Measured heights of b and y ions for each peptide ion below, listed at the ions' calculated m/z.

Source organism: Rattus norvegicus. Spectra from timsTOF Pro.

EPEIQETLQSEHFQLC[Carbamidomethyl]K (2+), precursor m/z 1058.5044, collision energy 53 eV
420.228 0.479 "y3"
597.288 1.000 "b5"
695.354 0.615 "y5"
827.378 0.219 "b7"
961.456 0.240 "y7"
1048.488 0.240 "y8"
1176.547 0.646 "y9"
1647.780 0.104 "y13"

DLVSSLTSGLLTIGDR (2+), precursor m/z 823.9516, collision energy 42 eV
229.118 0.333 "b2"
328.187 0.358 "b3"
347.167 0.741 "y3"
415.219 0.729 "b4"
460.251 0.593 "y4"
502.251 0.123 "b5"
561.299 0.753 "y5"
615.335 0.481 "b6"
674.383 1.000 "y6"
716.383 0.802 "b7"
787.467 0.395 "y7"
844.489 0.271 "y8"
860.436 0.136 "b9"
931.521 0.494 "y9"
973.520 0.593 "b10"
1032.568 0.531 "y10"
1145.652 0.876 "y11"
1232.684 0.580 "y12"
1319.717 0.654 "y13"

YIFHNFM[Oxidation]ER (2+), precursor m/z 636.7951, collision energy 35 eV
451.197 0.736 "y3"
598.265 0.472 "y4"
712.308 0.613 "y5"
849.367 0.292 "y6"
996.436 1.000 "y7"

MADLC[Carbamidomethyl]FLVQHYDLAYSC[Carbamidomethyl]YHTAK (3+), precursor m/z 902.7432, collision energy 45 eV
318.112 0.764 "b3"
319.198 0.382 "y3"
431.196 0.699 "b4"
456.257 0.333 "y4"
550.745 0.756 "y9 2+"
591.227 0.463 "b5"
607.287 0.447 "y10 2+"
619.320 0.366 "y5"
738.295 0.488 "b6"
747.331 1.000 "b12 2+"
779.350 0.301 "y6"
814.862 0.772 "y13 2+"
851.379 0.455 "b7"
866.383 0.333 "y7"
878.891 0.415 "y14 2+"
928.425 0.455 "y15 2+"
950.447 0.471 "b8"
984.967 0.545 "y16 2+"
1029.446 0.634 "y8"
1058.501 0.309 "y17 2+"
1100.483 0.675 "y9"
1138.517 0.350 "y18 2+"
1194.516 0.073 "b19 2+"
1213.567 0.415 "y10"
1215.565 0.610 "b10"
1252.572 0.732 "y20 2+"
1288.091 0.667 "y21 2+"
1493.655 0.163 "b12"

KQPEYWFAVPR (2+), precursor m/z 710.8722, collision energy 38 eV
257.161 0.406 "b2"
442.277 0.969 "y4"
483.256 0.677 "b4"
589.346 0.479 "y5"
646.320 0.969 "b5"
775.425 0.865 "y6"
1164.584 0.438 "y9"
1292.642 1.000 "y10"

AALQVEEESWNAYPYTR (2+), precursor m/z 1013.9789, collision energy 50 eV
256.166 0.598 "b3"
384.224 0.832 "b4"
483.293 1.000 "b5"
536.283 0.935 "y4"
699.346 0.691 "y5"
870.420 0.336 "b8"
1157.537 0.570 "y9"
1544.665 0.383 "y12"

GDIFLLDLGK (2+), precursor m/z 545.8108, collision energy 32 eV
204.134 0.366 "y2"
286.140 0.449 "b3"
317.218 0.260 "y3"
432.245 0.252 "y4"
433.208 0.248 "b4"
545.329 0.649 "y5"
546.292 0.610 "b5"
658.413 1.000 "y6"
659.376 0.083 "b6"
805.482 0.658 "y7"
918.566 0.122 "y8"

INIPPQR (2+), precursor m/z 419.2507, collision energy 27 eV
228.134 0.127 "b2"
341.218 0.086 "b3"
400.230 0.138 "y3"
497.283 1.000 "y4"
535.324 0.143 "b5"
610.367 0.264 "y5"
724.410 0.294 "y6"

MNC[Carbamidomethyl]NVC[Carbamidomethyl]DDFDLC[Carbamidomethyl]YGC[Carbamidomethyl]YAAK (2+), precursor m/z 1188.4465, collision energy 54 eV
669.302 1.000 "y6"
832.366 0.257 "y7"
894.290 0.392 "b7"
992.396 0.676 "y8"
1367.576 0.311 "y11"

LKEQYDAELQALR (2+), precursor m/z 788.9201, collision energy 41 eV
359.240 0.851 "y3"
487.299 0.777 "y4"
499.287 0.512 "b4"
600.383 1.000 "y5"
729.425 0.529 "y6"
777.378 0.314 "b6"
800.462 0.917 "y7"
848.415 0.488 "b7"
915.489 0.479 "y8"
977.457 0.074 "b8"
1078.553 0.074 "y9"
1206.611 0.413 "y10"
1218.600 0.074 "b10"
1335.654 0.413 "y11"
1402.721 0.521 "b12"

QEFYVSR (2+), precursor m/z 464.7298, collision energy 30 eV
258.108 0.448 "b2"
262.151 0.604 "y2"
361.219 0.396 "y3"
524.283 1.000 "y4"
671.351 0.448 "y5"
800.394 0.306 "y6"

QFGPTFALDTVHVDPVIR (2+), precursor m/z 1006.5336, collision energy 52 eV
333.156 0.761 "b3"
484.324 1.000 "y4"
599.351 0.761 "y5"
698.420 0.692 "y6"
835.478 0.273 "y7"
977.473 0.256 "b9"
1035.595 0.205 "y9"
1078.520 0.419 "b10"
1150.621 0.513 "y10"
1177.589 0.410 "b11"
1263.706 0.410 "y11"
1334.743 0.385 "y12"
1413.716 0.205 "b13"

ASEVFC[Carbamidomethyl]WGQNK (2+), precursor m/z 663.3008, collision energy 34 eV
261.156 0.481 "y2"
288.119 0.641 "b3"
387.187 0.435 "b4"
389.214 0.580 "y3"
446.236 1.000 "y4"
632.315 0.321 "y5"
694.286 0.534 "b6"
792.346 0.565 "y6"
939.414 0.527 "y7"
1038.483 0.153 "y8"
1167.525 0.489 "y9"